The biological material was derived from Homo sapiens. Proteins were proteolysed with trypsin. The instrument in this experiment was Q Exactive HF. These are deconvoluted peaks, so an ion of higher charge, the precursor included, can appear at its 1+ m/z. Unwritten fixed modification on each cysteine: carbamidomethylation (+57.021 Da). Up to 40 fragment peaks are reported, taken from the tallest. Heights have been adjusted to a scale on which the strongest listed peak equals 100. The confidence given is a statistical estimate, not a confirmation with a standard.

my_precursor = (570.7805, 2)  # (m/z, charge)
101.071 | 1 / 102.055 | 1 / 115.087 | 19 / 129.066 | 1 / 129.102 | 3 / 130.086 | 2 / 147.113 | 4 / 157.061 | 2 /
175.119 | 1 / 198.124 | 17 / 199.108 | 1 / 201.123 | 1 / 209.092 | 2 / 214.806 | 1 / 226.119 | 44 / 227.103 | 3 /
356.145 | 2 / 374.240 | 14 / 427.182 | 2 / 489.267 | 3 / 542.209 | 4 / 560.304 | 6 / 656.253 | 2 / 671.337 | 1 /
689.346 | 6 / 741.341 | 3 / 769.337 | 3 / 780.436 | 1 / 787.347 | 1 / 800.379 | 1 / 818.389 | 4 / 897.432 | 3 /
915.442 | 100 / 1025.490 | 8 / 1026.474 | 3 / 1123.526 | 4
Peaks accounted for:
  101.071 Imm-Q
  102.055 Imm-E
  129.102 y1-H2O+
  130.086 y1-NH3+
  147.113 y1+
  198.124 a2+
  199.108 internal PE-CO
  209.092 b2-NH3+
  226.119 b2+
  227.103 internal PE
  356.145 internal PEE
  374.240 y4+
  427.182 internal PEEA
  489.267 y5+
  542.209 internal PEEAD
  560.304 y6+
  671.337 y7-H2O+
  689.346 y7+
  800.379 y8-H2O+
  818.389 y8+
  897.432 y9-H2O+
  915.442 y9+
  1025.490 y10-H2O+
  1026.474 y10-NH3+
Ranked matches:
- PQPEEADGGLK (prob. 99%)
Precursor error: +0.5 ppm; Matched intensity: 86%; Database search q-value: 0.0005; Protein's organism: Homo sapiens; Observed mass: 1139.546 Da